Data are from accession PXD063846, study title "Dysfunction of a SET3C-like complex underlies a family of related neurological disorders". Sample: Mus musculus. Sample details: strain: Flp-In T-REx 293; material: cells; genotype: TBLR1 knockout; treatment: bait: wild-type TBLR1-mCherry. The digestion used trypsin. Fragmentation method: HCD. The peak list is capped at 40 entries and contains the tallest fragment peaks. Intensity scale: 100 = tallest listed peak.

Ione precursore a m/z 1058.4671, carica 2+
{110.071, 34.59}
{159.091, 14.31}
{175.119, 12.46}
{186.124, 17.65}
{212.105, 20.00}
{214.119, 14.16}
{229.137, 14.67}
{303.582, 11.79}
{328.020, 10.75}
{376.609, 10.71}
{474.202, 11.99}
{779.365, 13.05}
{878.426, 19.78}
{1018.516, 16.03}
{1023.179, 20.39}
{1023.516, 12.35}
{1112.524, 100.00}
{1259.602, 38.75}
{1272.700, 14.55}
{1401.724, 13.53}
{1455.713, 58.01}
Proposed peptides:
- NVGDDC[Carbamidomethyl]PVFPGLFEFC[Carbamidomethyl]SR (probable)
PTMs: carbamidomethylation on C6 and carbamidomethylation on C16
Elemental formula: C93H134N24O29S2
Intensity explained: 50%
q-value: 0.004
From protein: Histone deacetylase 3 (Hdac3, O88895)
Position in protein: 89-106
Precursor neutral mass: 2114.920 Da
Assignments: 175.119 [y1] | 1112.524 [y9] | 1259.602 [y10] | 1455.713 [y12] | 214.119 [b2] | 186.124 [a2]